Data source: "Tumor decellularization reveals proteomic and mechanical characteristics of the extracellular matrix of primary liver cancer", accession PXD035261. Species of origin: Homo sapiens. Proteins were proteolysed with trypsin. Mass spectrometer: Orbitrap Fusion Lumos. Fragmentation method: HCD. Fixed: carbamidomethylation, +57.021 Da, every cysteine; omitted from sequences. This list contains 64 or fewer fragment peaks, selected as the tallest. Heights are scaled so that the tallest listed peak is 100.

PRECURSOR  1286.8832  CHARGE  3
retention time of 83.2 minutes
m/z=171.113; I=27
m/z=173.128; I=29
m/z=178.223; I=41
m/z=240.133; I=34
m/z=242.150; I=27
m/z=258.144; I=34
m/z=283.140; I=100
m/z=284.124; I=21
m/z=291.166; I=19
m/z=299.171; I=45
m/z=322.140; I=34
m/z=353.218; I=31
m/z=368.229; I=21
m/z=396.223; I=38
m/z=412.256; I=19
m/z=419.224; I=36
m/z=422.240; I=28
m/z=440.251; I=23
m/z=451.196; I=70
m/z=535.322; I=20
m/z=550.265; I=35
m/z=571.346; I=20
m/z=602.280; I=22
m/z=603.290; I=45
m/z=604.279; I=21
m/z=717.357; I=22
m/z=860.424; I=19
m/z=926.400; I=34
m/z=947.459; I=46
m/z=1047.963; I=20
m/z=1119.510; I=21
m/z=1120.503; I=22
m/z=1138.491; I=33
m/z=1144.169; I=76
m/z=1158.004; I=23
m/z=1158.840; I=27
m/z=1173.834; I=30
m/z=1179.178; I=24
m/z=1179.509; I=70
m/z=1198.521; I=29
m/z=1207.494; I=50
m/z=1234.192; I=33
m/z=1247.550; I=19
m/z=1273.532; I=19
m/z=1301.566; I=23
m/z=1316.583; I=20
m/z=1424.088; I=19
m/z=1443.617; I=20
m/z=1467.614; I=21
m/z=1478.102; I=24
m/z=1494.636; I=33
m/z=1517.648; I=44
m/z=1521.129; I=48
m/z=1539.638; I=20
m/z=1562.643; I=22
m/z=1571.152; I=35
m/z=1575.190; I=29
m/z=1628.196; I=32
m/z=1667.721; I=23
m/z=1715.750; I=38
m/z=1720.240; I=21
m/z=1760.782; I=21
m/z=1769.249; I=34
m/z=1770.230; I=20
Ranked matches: unknown
Precursor neutral mass: 3857.628 Da